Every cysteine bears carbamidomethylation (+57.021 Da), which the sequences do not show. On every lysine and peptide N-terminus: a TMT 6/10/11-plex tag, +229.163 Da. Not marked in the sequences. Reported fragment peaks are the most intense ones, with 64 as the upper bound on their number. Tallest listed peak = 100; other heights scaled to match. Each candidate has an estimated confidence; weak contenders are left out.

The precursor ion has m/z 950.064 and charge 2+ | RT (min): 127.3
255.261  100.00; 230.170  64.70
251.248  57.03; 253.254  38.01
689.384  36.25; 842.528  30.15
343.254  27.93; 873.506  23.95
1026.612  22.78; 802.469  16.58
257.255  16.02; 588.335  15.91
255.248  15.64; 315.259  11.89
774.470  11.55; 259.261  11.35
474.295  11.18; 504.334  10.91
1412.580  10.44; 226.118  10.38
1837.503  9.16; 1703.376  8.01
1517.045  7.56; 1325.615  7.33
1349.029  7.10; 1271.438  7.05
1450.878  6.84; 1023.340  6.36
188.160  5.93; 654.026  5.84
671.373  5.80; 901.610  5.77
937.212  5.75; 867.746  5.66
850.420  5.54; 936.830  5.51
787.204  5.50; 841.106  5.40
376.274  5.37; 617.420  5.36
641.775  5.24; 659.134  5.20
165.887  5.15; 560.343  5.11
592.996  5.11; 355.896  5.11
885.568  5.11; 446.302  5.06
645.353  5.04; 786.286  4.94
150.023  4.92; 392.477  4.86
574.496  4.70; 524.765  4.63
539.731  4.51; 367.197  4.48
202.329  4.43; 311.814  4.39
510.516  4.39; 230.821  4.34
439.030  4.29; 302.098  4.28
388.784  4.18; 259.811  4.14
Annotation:
230.17	tag ion
689.38	b4
842.53	y5
343.25	b1
873.51	b6
1026.61	y7
802.47	b5
588.34	b3
315.26	a1
774.47	a5
474.30	b2
504.33	y2
671.37	b4-H2O
376.27	y1
617.42	y3
560.34	a3
446.30	a2
Candidate: LMNTLAPSPQLQK
Confidence: 0.99
Lower-ranked matches: none in contention
PTMs: only the fixed ones
Formula: C79[13C]8H149N19[15N]2O23S
Theoretical neutral mass: 1898.1065 Da
Backbone bonds with an ion: 10 of 12
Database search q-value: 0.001
Protein match: Transgelin (MGAL_10B074503, A0A8B6CWL2)
Residues: 64-76
Organism: Mytilus galloprovincialis
Measured neutral mass: 1898.113 Da

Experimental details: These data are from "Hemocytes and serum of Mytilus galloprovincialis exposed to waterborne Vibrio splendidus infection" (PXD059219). Taxon: Mytilus galloprovincialis. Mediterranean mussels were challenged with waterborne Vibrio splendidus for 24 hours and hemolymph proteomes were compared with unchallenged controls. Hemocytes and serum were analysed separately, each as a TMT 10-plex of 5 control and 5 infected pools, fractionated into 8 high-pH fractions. Experimental condition: run type: fraction series; material: hemocytes; tmt mix: 5 control and 5 Vibrio splendidus infected pools; fraction: high pH fraction 8. The proteins had been digested by trypsin. Data were collected on LTQ Orbitrap Elite.